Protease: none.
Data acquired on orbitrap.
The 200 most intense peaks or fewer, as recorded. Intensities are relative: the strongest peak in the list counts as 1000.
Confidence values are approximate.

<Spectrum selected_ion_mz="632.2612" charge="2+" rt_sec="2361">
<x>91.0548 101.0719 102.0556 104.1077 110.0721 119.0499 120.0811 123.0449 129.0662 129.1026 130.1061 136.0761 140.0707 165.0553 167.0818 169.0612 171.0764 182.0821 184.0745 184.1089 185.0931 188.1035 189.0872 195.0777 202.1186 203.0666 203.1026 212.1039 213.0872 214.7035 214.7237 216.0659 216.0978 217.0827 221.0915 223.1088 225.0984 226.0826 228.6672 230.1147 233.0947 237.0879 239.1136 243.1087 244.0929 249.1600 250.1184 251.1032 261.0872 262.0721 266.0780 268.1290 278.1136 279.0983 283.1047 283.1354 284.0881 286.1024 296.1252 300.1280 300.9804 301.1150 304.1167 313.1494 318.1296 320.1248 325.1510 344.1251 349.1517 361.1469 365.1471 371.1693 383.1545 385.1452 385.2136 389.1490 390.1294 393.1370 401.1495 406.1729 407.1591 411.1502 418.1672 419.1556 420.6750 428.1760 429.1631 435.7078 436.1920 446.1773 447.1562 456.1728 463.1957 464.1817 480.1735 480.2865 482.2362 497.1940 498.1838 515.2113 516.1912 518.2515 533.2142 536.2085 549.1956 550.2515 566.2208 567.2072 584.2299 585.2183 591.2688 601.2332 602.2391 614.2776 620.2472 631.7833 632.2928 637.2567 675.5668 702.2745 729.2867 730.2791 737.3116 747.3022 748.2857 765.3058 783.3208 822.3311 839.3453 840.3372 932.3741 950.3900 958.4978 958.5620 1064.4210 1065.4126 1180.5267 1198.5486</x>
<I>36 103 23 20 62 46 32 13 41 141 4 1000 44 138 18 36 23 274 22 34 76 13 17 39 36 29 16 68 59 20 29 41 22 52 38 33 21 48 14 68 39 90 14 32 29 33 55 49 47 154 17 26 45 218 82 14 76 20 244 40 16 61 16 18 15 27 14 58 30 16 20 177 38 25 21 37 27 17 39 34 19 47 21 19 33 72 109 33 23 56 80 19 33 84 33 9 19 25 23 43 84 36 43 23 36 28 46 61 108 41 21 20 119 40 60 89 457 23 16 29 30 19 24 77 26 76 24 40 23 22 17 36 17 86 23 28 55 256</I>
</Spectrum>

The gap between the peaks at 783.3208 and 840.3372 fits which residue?
A gap of 57.0164 fits glycine (G), residue mass 57.0215.

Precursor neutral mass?
From (m/z − 1.00728) × 2 we get 1262.508 Da.

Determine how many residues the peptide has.
Residue count: 11.

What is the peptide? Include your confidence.
QTTDSSYGQNY (99%)

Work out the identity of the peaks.
182.0821 -> y1, 296.1252 -> y2, 230.1147 -> b2, 783.3208 -> b7, 840.3372 -> b8, 278.1136 -> y2-18, 279.0983 -> y2-17, 406.1729 -> y3-18, 407.1591 -> y3-17, 463.1957 -> y4-18, 464.1817 -> y4-17, 212.1039 -> b2-18, 213.0872 -> b2-17, 313.1494 -> b3-18, 428.1760 -> b4-18, 429.1631 -> b4-17, 515.2113 -> b5-18, 516.1912 -> b5-17, 602.2391 -> b6-18, 765.3058 -> b7-18, 822.3311 -> b8-18, 950.3900 -> b9-18, 1065.4126 -> b10-17, 101.0719 -> a1, 202.1186 -> a2, 185.0931 -> int(TT-18), 189.0872 -> int(TD-28), 203.0666 -> int(DS), 203.1026 -> int(TT), 217.0827 -> int(TD), 221.0915 -> int(YG), 223.1088 -> int(SY-28), 233.0947 -> int(SY-18), 243.1087 -> int(QN), 251.1032 -> int(SY), 286.1024 -> int(TDS-18), 304.1167 -> int(TDS), 318.1296 -> int(TTD), 349.1517 -> int(YGQ), 136.0761 -> Y immonium

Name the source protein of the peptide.
TATA-binding protein-associated factor 2N (TAF15, Q92804), residues 40 to 50.